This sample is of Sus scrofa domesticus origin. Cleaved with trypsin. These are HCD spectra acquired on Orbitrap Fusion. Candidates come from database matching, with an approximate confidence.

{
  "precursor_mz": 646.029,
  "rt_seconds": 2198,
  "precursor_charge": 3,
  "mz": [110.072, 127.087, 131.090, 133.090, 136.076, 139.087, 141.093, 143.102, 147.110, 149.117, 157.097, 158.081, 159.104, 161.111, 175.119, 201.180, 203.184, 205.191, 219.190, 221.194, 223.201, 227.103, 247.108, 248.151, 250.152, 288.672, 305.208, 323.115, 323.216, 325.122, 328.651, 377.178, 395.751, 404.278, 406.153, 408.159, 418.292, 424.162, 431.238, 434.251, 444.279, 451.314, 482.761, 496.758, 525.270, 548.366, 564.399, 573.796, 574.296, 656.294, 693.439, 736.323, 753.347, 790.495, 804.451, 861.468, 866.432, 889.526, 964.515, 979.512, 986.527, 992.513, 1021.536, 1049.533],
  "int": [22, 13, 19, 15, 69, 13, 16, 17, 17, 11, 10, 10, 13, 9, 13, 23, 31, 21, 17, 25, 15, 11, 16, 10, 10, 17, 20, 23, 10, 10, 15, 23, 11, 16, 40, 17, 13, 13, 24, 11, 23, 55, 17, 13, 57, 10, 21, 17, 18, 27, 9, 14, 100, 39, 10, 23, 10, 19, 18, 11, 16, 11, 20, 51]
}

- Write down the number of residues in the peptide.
  12 residues long.

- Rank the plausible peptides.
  {"(+304.21)-RDVEGMGPPEIK(+304.21)": "99%"}

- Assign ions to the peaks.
  288.67: b2^2; 395.75: y4^2; 431.24: b5^2; 444.28: y5^2; 451.31: y1; 496.76: b6^2; 525.27: b7^2; 564.40: y2; 573.80: b8^2; 574.30: b8^2 isotope; 693.44: y3; 790.50: y4; 804.45: b4; 861.47: b5; 964.52: a6; 992.51: b6; 1021.54: a7; 1049.53: b7

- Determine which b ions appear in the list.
  b2, b4, b5, b6, b7 and b8.